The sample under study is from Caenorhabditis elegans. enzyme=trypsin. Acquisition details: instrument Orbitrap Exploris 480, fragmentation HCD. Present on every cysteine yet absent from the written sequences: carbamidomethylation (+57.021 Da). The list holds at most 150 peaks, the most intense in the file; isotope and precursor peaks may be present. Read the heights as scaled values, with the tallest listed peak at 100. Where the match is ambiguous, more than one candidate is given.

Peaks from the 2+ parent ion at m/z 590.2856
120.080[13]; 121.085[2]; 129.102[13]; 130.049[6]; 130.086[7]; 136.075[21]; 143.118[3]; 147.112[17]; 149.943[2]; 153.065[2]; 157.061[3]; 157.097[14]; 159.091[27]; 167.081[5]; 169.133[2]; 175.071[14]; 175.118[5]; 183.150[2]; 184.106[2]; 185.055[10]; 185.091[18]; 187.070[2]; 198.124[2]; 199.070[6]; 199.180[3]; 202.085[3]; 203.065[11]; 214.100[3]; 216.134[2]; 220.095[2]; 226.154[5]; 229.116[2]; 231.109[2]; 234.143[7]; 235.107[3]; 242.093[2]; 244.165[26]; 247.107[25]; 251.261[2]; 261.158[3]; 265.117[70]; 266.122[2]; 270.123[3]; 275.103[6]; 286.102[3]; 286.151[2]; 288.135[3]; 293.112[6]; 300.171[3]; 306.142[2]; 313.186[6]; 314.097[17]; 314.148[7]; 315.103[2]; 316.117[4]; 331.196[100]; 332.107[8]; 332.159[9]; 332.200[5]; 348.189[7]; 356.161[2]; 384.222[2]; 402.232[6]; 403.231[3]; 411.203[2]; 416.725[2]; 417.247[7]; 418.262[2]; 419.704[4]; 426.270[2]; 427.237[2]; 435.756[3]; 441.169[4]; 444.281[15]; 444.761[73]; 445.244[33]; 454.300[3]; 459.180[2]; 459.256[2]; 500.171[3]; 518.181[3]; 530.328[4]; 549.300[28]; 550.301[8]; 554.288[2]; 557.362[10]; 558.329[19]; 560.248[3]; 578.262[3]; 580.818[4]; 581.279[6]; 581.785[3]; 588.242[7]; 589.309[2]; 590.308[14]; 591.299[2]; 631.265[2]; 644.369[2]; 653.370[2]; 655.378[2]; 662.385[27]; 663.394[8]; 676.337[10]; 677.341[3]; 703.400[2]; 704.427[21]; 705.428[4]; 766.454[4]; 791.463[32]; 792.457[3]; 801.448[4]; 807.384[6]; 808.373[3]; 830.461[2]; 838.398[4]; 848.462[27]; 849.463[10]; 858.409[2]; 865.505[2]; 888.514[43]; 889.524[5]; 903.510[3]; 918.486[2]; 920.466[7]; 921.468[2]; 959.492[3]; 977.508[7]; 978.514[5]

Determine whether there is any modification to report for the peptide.
No modification to report.

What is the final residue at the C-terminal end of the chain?
K (lysine).

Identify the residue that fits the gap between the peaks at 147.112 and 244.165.
With a residue mass of 97.053, proline (P) matches the gap of 97.053.

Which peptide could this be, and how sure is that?
DSEWLFASPK
Certainty: firm

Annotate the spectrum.
147.11 y1, 244.17 y2, 331.20 y3, 402.23 y4, 549.30 y5, 662.39 y6, 848.46 y7, 977.51 y8, 203.07 b2, 332.11 b3, 518.18 b4, 631.27 b5, 129.10 y1-H2O, 130.09 y1-NH3, 226.15 y2-H2O, 313.19 y3-H2O, 384.22 y4-H2O, 644.37 y6-H2O, 959.49 y8-H2O, 185.06 b2-H2O, 314.10 b3-H2O, 500.17 b4-H2O, 175.07 a2, 581.28 parent-H2O²⁺, 288.14 internal FAS-H2O, 306.14 internal FAS, 120.08 imm. F, 159.09 imm. W, 121.09 imm. F M+1, 315.10 b3-H2O M+1, 332.20 y3 M+1, 550.30 y5 M+1, 581.79 parent-H2O²⁺ M+1, 663.39 y6 M+1, 849.46 y7 M+1, 978.51 y8 M+1

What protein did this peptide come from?
Methyltransferase domain-containing protein (metl-13, Q17539), residues 299 to 308.

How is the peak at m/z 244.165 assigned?
The peak at m/z 244.165 is assigned to y2, which represents the last 2 residues (PK), charge 1+.